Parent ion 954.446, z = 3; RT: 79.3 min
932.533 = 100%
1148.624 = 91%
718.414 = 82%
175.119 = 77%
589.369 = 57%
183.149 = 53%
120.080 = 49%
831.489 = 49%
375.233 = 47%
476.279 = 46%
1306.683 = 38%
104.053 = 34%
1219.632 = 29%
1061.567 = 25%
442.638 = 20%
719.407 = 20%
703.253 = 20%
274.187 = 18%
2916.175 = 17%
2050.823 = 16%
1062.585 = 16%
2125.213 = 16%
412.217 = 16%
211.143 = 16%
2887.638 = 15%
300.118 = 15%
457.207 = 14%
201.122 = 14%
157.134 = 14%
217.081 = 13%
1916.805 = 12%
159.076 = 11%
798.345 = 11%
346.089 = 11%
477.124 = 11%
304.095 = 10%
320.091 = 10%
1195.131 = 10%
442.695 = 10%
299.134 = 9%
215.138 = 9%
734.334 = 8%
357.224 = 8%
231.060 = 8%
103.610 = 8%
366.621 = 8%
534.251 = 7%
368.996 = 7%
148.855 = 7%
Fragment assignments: 175.119 [y1], 274.187 [y2], 375.233 [y3], 476.279 [y4], 589.369 [y5], 718.414 [y6], 831.489 [y7], 932.533 [y8], 1061.567 [y9], 1148.624 [y10], 1219.632 [y11], 1306.683 [y12], 798.345 [b7], 357.224 [y3-H2O], 157.134 [a2], 159.076 [int. AS], 183.149 [int. PI-CO], 201.122 [int. TV], 211.143 [int. PI], 215.138 [int. TL], 217.081 [int. SE], 231.060 [int. DD], 320.091 [int. DGM[+15.9949]], 346.089 [int. DDD], 457.207 [int. PIMD], 477.124 [int. MDDD], 104.053 [Imm-M], 120.080 [Imm-F]
Possible peptides: {"LADGM[+15.9949]FFPIMDDDASASETLELTTVR": "95%"}
Theoretical neutral mass: 2860.3147 Da; Explained intensity: 78%; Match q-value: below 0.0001; From protein: LysM domain-containing protein (HMPREF9195_00644, A0AA87TFU2); Observed mass: 2860.316 Da

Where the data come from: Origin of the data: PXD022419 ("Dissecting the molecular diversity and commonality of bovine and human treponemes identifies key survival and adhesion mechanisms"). The peptides come from proteins digested with trypsin. Recorded on Q Exactive.